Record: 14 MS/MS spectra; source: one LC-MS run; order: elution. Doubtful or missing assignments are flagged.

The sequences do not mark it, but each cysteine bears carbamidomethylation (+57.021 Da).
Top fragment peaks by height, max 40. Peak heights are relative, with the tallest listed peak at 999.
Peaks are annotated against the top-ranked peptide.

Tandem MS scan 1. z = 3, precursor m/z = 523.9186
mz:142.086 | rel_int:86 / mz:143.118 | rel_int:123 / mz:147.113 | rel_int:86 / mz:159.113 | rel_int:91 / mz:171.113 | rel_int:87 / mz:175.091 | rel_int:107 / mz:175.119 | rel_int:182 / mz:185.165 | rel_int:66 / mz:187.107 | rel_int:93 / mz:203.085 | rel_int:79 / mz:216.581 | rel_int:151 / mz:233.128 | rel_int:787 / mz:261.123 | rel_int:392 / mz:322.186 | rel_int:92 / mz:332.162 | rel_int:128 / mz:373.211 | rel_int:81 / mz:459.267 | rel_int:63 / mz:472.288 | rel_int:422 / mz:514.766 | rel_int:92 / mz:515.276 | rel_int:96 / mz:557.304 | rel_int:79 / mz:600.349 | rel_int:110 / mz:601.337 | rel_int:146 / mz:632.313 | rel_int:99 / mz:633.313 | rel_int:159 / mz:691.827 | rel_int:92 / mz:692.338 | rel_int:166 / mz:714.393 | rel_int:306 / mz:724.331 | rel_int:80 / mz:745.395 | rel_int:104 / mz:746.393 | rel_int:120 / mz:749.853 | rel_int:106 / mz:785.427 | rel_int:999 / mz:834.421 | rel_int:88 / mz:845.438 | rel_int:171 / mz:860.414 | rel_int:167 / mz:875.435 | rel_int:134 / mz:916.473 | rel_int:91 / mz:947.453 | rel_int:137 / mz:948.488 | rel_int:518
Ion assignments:
- y1 +K, 147.113
- y3 +PE, 373.211
- y3^2+, 187.107
- y12^2+, 692.338
- y13^2+ +D, 749.853
Peptide call: ADEERPSVEPSPEK, probability 0.90

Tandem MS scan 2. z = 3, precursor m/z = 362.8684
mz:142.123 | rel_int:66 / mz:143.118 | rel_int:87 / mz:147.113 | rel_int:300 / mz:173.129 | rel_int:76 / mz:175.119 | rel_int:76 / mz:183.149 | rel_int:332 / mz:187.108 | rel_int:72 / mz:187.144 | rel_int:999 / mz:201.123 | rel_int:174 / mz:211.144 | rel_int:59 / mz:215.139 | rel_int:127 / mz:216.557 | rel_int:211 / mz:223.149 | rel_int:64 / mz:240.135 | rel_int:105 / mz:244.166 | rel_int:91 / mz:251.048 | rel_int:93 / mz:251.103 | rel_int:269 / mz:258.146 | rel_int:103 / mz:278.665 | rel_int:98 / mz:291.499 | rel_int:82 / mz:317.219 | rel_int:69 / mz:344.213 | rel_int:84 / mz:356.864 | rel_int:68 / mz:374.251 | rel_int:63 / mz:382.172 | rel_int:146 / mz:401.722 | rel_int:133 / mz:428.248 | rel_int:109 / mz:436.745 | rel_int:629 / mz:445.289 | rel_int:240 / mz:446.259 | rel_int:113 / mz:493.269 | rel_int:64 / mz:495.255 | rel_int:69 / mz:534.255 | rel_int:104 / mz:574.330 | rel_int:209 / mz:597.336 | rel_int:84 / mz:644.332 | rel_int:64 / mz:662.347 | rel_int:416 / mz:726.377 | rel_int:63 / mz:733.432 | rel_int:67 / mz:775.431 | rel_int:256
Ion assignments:
- y1 +K, 147.113
- y3 +AR, 374.251
- y4 +A, 445.289
- y4^2+, 223.149
- y5 +E, 574.330
- y6^2+ +I, 344.213
- y7^2+ +D, 401.722
- y5-H2O^2+, 278.665
- b4-H2O, 382.172
- b5-H2O, 495.255
- prec-H2O^3+, 356.864
Peptide call: QGVDIEAARK, probability 0.99

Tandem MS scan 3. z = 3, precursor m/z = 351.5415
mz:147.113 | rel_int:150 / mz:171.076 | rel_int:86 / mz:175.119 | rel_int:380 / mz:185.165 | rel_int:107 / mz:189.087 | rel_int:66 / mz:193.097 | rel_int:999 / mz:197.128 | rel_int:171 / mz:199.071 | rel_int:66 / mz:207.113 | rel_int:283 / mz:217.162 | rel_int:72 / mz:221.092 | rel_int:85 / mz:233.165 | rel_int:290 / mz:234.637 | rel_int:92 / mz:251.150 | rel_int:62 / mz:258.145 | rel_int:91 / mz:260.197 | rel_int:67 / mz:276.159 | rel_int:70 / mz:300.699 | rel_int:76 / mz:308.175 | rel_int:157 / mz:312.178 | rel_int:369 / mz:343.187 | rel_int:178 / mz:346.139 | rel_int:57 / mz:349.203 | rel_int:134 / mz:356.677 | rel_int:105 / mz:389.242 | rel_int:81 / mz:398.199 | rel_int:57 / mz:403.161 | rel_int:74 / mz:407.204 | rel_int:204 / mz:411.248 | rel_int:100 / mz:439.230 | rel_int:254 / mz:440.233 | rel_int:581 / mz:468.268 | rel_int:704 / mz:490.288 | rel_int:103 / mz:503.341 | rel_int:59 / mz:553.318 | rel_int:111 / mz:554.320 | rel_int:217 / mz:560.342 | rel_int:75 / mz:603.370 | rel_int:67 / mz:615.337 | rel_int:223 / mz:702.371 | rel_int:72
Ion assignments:
- y1 +K, 147.113
- y2 +L, 260.197
- y5 +AQT, 560.342
- y6^2+ +H, 349.203
Peptide call: EILHAQTLK, probability 0.85; TLHAQIIEK, probability 0.05
Another precursor seems to contribute: GYESFGVHR, 3+, precursor 351.17. Ions: y1 175.119, b2 221.092, y2 312.178, y3 411.248, y4 468.268, y5 615.337, y6 702.371

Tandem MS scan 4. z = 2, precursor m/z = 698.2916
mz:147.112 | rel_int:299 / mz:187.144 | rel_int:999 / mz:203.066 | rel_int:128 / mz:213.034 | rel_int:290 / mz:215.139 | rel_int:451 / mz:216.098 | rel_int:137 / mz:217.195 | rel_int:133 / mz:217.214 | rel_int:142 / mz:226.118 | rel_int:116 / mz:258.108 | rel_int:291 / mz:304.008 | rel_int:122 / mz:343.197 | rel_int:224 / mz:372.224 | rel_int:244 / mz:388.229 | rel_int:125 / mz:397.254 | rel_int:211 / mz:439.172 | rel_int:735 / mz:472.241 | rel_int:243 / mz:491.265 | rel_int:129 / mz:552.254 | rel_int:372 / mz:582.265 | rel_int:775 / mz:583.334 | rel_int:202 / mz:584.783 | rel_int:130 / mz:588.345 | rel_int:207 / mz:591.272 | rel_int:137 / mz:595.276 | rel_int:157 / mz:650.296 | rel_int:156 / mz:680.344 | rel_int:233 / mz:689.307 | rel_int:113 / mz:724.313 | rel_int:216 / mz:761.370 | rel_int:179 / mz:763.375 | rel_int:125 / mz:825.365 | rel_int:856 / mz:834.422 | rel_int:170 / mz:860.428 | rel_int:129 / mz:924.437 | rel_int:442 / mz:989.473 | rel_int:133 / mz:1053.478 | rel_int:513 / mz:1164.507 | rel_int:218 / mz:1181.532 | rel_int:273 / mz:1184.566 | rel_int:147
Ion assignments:
- y1 +K, 147.112
- y3 +PQ, 372.224
- y5 +MM(ox), 650.296
- y6 +L, 763.375
- y7 +A, 834.422
- b2 +SD, 203.066
Peptide call: SDEDDALMM(ox)PQK, probability 0.55; SDEDDALM(ox)MPQK, probability 0.35
Another precursor seems to contribute: TLQEVTEM(ox)DSVK, 2+, precursor 698.34. Ions: b2 215.139, b3 343.197, b4 472.241, y5 595.276, y6 724.313, y7 825.365, y8 924.437, y9 1053.478, y10 1181.532

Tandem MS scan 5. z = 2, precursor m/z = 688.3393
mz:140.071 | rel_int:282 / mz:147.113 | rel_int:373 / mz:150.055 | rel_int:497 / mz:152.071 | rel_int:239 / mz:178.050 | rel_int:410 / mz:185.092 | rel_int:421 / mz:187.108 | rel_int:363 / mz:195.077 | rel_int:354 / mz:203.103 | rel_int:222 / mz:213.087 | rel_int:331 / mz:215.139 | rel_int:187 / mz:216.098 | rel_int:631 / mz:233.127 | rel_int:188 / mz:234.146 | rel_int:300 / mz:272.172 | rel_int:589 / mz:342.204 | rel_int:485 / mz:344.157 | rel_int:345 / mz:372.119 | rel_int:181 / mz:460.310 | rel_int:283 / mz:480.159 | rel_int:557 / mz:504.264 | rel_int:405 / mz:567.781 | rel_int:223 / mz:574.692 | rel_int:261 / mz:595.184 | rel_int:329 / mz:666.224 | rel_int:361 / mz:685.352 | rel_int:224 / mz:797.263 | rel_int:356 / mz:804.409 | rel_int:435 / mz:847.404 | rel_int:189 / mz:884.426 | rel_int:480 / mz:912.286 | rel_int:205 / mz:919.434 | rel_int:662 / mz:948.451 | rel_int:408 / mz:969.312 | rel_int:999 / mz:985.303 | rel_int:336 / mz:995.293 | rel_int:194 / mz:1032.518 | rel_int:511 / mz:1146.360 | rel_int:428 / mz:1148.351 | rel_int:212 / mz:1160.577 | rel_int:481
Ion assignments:
- y2 +PR, 272.172
- y4 +TM, 504.264
- y7 +SNV, 804.409
- y8 +D, 919.434
- y9 +L, 1032.518
- y10 +Q, 1160.577
- b2 +SQ, 216.098
- b3 +Q, 344.157
Peptide call: SQQLDSNVTMPR, probability 0.90

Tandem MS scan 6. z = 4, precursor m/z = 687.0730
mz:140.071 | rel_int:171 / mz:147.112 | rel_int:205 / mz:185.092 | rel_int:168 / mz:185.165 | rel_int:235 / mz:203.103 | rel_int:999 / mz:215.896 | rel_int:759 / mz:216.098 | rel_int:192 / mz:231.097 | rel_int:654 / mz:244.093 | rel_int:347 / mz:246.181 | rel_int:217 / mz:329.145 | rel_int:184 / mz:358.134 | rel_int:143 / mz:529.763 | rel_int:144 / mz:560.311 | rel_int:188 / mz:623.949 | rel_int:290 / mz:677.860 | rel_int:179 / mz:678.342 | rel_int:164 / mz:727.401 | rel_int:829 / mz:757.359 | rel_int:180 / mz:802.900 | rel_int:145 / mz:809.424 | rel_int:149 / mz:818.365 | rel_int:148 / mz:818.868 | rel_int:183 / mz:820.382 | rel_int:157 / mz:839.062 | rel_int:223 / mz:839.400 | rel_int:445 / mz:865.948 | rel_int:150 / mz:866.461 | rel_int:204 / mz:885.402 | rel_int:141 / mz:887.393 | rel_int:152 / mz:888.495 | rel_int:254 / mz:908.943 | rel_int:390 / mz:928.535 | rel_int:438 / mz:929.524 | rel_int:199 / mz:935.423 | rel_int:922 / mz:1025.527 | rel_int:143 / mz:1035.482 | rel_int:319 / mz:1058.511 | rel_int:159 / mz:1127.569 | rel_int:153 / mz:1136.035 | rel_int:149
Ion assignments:
- y1 +K, 147.112
- y7, 820.382
- y15^2+, 818.365
- y17^3+ +PH, 623.949
- y19^2+ +SL, 1035.482
- y21^3+ +TV, 757.359
- y24^3+ +GST, 839.062
- b2 +TE, 231.097
- a2, 203.103
- y15^2+ M+1, 818.868
- y24^3+ M+1, 839.400
Peptide call: TEGSTTVSLPHSAMSPVQDEERDSGK, probability 0.90

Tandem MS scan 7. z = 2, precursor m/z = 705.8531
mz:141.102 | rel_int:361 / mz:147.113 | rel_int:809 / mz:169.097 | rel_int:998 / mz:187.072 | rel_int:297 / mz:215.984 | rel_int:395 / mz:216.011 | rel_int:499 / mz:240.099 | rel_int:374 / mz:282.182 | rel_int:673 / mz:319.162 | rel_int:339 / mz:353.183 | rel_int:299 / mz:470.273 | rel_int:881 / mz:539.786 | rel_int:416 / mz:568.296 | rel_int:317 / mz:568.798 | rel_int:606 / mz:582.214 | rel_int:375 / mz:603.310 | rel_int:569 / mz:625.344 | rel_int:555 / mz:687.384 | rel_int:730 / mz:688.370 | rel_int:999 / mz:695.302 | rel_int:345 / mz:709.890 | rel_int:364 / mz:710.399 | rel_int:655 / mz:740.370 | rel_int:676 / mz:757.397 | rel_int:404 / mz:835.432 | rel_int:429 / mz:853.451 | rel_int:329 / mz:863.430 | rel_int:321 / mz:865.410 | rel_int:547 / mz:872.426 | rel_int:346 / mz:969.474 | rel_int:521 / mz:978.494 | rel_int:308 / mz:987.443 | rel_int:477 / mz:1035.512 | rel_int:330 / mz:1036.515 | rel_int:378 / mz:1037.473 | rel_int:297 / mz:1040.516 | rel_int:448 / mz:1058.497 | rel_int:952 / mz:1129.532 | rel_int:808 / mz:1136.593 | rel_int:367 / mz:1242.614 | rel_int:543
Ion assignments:
- y4, 470.273
- y6 +WT, 757.397
- y7 +D, 872.426
- y8 +D, 987.443
- y9 +A, 1058.497
- y10 +A, 1129.532
- y11 +L, 1242.614
- b2 +PA, 169.097
- b3 +L, 282.182
- y6-NH3, 740.370
- a2, 141.102
Peptide call: PALAADDWTPPTR, probability 0.90

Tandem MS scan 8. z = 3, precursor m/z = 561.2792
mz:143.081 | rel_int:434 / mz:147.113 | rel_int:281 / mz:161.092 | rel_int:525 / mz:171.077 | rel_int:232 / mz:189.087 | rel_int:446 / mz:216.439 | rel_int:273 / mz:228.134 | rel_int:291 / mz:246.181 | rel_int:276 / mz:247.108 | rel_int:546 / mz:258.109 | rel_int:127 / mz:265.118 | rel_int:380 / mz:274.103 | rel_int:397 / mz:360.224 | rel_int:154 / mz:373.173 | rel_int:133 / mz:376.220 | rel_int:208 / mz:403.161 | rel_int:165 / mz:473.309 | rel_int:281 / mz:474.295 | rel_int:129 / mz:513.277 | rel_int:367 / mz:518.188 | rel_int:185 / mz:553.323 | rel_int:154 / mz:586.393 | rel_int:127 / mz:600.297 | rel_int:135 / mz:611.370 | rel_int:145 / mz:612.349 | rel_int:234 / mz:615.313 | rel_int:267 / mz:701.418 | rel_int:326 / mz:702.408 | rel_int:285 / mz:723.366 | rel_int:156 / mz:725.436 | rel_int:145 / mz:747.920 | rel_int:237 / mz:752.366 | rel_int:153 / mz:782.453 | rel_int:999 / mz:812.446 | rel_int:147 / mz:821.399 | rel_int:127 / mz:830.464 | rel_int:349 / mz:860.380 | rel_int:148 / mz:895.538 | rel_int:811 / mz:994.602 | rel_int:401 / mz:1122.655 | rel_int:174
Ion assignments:
- y1 +K, 147.113
- y6, 723.366
- b5, 615.313
- b7 +MN, 860.380
- y3-NH3, 376.220
Peptide call: RSLEEMNVNTDVFK, probability 0.90

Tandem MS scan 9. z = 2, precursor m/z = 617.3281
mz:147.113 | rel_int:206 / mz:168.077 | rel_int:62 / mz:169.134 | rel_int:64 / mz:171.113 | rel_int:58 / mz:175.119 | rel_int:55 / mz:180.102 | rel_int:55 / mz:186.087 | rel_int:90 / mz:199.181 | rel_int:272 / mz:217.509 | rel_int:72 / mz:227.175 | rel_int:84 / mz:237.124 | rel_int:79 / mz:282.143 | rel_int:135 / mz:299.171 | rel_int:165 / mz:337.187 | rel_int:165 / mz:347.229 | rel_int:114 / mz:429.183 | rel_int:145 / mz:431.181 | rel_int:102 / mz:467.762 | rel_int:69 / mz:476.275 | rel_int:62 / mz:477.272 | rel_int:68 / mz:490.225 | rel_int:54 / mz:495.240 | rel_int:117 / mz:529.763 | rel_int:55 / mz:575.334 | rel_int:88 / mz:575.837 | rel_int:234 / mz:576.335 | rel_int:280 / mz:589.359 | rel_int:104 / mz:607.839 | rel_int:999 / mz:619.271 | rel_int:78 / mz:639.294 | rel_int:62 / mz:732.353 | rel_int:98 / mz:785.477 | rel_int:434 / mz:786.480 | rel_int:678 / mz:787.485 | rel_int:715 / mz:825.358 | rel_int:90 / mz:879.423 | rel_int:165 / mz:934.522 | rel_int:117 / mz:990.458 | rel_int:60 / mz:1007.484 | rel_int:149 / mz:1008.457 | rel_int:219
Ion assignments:
- y1 +R, 175.119
- y4 +EEG, 490.225
- y5 +E, 619.271
- y6 +L, 732.353
- y7 +F, 879.423
- y8 +Q, 1007.484
- b2 +LI, 227.175
- y8-NH3, 990.458
- y8-H2O^2+, 495.240
- a2, 199.181
Peptide call: LIQFLEEEGR, probability 0.99

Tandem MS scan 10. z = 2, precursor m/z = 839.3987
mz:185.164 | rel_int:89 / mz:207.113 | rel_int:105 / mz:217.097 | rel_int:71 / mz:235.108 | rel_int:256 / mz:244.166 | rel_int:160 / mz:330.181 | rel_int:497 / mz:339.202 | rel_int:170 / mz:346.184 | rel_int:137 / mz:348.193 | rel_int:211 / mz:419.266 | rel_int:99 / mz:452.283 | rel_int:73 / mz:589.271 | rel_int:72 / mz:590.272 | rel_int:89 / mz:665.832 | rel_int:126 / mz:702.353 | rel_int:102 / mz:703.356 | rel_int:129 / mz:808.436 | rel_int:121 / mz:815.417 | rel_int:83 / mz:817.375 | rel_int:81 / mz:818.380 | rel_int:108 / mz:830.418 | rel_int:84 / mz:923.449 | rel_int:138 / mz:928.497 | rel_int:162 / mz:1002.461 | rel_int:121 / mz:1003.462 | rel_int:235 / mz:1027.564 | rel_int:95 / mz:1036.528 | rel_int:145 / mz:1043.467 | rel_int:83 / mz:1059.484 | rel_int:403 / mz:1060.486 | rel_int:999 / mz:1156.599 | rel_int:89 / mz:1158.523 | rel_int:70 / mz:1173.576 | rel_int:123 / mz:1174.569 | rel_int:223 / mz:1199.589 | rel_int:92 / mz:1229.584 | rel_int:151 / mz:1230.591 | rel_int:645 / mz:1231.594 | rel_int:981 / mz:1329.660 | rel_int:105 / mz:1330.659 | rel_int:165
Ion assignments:
- y2 +PK, 244.166
- y7, 815.417
- y8 +L, 928.497
- y9 +V, 1027.564
- y10 +E, 1156.599
Peptide call: AGDDYEVLELDDVPK, probability 0.90
Another precursor seems to contribute: FSLVGIGGQDLNEGNR, 2+, precursor 838.42. Ions: b2 235.108, y3 346.184, b3 348.193, y5 589.271, y6 702.353, y7 817.375, y9 1002.461, y10 1059.484, y12 1229.584, b13 1330.659

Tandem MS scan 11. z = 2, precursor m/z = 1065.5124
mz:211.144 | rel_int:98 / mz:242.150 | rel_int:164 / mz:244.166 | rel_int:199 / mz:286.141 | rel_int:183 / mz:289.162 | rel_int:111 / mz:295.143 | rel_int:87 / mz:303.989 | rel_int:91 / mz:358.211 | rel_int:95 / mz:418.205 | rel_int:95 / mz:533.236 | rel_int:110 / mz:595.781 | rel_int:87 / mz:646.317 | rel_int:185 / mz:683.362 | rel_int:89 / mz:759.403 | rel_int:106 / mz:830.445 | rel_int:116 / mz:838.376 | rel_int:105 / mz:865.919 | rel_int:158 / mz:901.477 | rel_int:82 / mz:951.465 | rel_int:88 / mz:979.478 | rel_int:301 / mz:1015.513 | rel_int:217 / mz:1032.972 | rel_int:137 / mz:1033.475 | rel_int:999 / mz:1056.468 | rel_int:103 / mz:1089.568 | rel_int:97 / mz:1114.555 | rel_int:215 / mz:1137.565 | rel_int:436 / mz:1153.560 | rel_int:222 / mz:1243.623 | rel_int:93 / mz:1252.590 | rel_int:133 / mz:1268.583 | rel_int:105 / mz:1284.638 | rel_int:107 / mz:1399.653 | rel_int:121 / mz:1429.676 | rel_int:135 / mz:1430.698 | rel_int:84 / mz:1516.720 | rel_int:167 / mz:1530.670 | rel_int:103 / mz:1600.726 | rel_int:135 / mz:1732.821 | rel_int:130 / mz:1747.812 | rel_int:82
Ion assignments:
- y8, 838.376
- y9 +L, 951.465
- y12 +GLY, 1284.638
- y13 +D, 1399.653
- y15 +SN, 1600.726
- y16 +F, 1747.812
- y18^2+ +PL, 979.478
- a3, 242.150
Peptide call: TAPLFSNDGLYLSESETASK, probability 0.90

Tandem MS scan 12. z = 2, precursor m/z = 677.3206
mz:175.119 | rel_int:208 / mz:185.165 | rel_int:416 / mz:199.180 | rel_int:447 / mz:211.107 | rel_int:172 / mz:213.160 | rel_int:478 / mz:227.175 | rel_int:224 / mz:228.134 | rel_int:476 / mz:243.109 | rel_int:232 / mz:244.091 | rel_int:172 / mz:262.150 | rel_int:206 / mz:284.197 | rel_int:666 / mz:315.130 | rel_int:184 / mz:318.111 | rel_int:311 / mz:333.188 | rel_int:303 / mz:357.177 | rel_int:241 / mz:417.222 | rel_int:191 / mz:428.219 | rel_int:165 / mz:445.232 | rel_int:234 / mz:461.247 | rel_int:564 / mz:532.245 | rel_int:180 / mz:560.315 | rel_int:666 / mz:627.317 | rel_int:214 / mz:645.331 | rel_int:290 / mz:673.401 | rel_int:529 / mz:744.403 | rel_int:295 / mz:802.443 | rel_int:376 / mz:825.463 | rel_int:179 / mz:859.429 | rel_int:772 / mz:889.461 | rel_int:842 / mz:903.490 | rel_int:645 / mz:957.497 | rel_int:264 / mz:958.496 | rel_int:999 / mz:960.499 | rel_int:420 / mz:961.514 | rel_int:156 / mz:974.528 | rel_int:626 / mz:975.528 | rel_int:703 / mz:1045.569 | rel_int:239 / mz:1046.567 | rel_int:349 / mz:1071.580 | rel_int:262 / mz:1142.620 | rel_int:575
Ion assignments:
- y7, 889.461
- y7^2+, 445.232
- b3 +MGE, 318.111
- y4-NH3, 461.247
- y7-CH4SO, 825.463
Peptide call: MGEFPWQM(ox)AIK, probability 0.60; something else, probability 0.40
Another precursor seems to contribute: LNEAAAGLNQAATELVQASR, 3+, precursor 676.36. Ions: y1 175.119, b2 228.134, y2 262.150, y3 333.188, b3 357.177, y5 560.315, y6 673.401, y7 802.443, y8 903.490, y9 974.528, y10 1045.569

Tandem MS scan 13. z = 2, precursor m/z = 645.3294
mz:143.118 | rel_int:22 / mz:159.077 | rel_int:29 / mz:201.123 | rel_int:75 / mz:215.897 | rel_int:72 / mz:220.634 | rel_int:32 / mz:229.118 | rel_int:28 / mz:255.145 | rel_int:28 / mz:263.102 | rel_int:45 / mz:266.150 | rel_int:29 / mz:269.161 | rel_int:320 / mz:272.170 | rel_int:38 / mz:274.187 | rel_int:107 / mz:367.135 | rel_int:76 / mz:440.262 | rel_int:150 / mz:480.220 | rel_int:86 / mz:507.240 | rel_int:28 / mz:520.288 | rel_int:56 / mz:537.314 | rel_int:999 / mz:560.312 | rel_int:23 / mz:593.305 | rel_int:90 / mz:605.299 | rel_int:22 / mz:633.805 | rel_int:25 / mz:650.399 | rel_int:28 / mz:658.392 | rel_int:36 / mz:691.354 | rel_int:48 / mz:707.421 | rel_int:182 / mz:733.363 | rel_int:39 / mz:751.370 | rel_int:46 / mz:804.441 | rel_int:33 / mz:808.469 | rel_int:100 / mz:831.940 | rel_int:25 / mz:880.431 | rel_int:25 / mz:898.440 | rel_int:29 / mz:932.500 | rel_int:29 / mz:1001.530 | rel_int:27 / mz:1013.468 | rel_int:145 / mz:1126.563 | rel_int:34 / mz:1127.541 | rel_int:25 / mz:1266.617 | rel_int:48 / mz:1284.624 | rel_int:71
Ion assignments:
- y5, 560.312
- y6 +M, 691.354
- y7 +L, 804.441
- y8 +Q, 932.500
- b2 +DL, 229.118
- a2, 201.123
Peptide call: DLEQLMNTLGR, probability 0.90
Another precursor seems to contribute: DNHLLGTFDLTGIPPAPR, 3+, precursor 645.34. Ions: y2 272.170, b3 367.135, y4 440.262, b4 480.220, y5 537.314, b5 593.305, y6 650.399, y7 707.421, b7 751.370, y8 808.469, b8 898.440, b9 1013.468, b12 1284.624

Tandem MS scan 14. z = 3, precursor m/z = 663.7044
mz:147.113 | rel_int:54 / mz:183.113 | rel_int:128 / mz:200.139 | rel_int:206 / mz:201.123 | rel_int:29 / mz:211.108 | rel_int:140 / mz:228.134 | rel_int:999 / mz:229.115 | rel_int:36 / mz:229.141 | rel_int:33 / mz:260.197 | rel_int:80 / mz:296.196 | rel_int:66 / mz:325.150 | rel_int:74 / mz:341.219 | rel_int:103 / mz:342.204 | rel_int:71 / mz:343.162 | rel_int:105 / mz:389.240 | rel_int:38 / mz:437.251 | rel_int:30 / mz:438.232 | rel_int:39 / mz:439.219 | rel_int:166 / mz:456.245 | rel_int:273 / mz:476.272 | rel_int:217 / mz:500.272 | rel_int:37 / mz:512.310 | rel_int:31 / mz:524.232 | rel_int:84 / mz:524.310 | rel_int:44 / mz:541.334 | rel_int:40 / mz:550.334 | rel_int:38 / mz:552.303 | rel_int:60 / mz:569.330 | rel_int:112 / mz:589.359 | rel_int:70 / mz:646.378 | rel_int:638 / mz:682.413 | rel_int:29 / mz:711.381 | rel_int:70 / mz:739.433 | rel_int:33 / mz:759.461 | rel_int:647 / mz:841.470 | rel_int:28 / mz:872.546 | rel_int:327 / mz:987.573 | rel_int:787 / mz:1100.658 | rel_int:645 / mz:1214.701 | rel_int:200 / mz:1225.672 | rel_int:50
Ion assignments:
- y1 +K, 147.113
- y11^2+, 711.381
- b2 +QV, 228.134
- b2-NH3, 211.108
- b3-NH3, 325.150
- b4-H2O, 437.251
- b4-NH3, 438.232
- b5-H2O, 550.334
- a2, 200.139
Peptide call: QVNLIPFTYQQLHIFK, probability 0.60; something else, probability 0.40
Another precursor seems to contribute: INIDILGISELK, 2+, precursor 664.40. Ions: y2 260.197, b3 341.219, y3 389.240, b4 456.245, y4 476.272, b5 569.330, y5 589.359, y6 646.378, b6 682.413, b7 739.433, y7 759.461, y8 872.546, y9 987.573, y10 1100.658, y11 1214.701

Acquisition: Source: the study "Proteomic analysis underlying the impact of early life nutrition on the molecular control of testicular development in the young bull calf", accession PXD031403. Material from Bos taurus was analysed. Experimental condition: material: testes parenchyma. Digestion of the proteins employed trypsin. Which instrument and fragmentation? Q Exactive and HCD.